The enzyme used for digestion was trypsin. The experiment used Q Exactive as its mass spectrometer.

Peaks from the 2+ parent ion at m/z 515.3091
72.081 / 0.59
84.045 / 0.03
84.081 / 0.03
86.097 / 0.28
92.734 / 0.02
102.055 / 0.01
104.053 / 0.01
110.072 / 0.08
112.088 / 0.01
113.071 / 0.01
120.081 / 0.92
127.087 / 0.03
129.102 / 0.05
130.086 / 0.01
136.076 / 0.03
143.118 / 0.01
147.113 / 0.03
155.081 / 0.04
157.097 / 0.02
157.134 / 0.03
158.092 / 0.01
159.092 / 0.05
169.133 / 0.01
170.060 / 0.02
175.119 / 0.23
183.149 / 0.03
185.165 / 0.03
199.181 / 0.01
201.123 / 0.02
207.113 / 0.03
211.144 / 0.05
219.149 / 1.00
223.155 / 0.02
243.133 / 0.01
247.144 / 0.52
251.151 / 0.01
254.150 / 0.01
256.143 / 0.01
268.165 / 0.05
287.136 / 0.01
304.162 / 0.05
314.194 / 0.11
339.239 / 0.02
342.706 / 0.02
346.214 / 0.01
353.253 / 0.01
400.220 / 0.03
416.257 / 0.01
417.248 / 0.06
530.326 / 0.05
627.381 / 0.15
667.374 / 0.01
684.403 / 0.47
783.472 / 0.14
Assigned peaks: 175.119 y1, 304.162 y2, 417.248 y3, 530.326 y4, 627.381 y5, 314.194 y5²⁺, 684.403 y6, 342.706 y6²⁺, 783.472 y7, 247.144 b2, 346.214 b3, 158.092 y1-NH3, 287.136 y2-NH3, 400.220 y3-NH3, 667.374 y6-NH3, 219.149 a2, 127.087 int(GP-CO), 129.102 int(VG-CO), 155.081 int(GP), 157.097 int(VG), 183.149 int(PL-CO), 211.144 int(PL), 243.133 int(IE), 254.150 int(VGP), 268.165 int(GPL), 72.081 immonium V, 84.045 immonium E-H2O, 86.097 immonium L/I, 102.055 immonium E, 112.088 immonium R-NH3, 120.081 immonium F
Best match: VFVGPLIER, very strong
Modified residues: none
Mass error: +1.7 ppm
Explained intensity: 90%
Bonds covered: 7 of 8
Precursor neutral mass: 1028.604 Da
Order not shown by the fragments: V1-F2